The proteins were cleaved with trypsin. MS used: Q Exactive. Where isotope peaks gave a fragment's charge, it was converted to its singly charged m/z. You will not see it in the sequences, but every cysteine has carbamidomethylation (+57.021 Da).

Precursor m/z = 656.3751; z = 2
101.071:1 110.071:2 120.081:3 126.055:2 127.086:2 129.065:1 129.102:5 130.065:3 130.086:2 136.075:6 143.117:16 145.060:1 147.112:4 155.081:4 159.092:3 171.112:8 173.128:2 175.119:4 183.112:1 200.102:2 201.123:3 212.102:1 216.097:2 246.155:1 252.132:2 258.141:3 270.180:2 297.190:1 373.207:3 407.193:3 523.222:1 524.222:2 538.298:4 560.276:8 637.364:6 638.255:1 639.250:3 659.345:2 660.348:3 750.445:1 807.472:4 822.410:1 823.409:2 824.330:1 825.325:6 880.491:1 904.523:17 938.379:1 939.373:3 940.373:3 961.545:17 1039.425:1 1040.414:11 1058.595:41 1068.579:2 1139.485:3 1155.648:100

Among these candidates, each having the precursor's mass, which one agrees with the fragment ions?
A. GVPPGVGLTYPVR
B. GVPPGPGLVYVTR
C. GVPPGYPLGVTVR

B fits best. Matched fragment ions of the b and y series: 5 for A, 9 for B and 5 for C.

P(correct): 0.99
Ions assigned: 1155.648: y11, 1058.595: y10, 961.545: y9, 904.523: y8, 143.117: int(GL-CO), 171.112: int(GL), 136.075: immonium Y, 637.364: y5, 129.102: a2, 175.119: y1, 538.298: y4, 807.472: y7, 155.081: int(PG), 201.123: int(VT), 270.180: int(GLV), 252.132: int(PPG), 173.128: int(VT-CO), 127.086: int(PG-CO), 212.102: int(GPG), 750.445: y6, 183.112: int(VT-H2O)